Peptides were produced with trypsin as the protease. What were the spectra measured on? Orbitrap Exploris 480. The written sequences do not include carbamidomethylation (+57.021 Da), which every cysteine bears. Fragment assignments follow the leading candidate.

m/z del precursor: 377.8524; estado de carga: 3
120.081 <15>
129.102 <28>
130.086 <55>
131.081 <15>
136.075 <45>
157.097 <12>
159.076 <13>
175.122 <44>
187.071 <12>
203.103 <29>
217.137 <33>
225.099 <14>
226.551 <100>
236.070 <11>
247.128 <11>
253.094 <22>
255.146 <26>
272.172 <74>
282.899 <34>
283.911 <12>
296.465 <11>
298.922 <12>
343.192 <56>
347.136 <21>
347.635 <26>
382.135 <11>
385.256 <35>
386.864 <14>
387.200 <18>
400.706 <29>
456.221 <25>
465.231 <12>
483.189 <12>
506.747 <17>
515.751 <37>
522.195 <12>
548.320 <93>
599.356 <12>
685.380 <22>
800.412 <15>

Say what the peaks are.
y1 +R (175.122); y2 +P (272.172); y3 +L (385.256); y4 +Y (548.320); y5 +H (685.380); y5++ (343.192); y6 +D (800.412); y6++ (400.706); y7++ +E (465.231); y8++ +T (515.751); b2 +TT (203.103); y2-NH3 (255.146); y7-H2O++ (456.221); y8-H2O++ (506.747); internal-DH-CO (225.099); internal-DH (253.094); internal-EDH (382.135); immonium Y (136.075)

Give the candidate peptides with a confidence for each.
TTEDHYLPR
Posterior probability: 0.99

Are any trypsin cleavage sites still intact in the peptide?
No missed sites.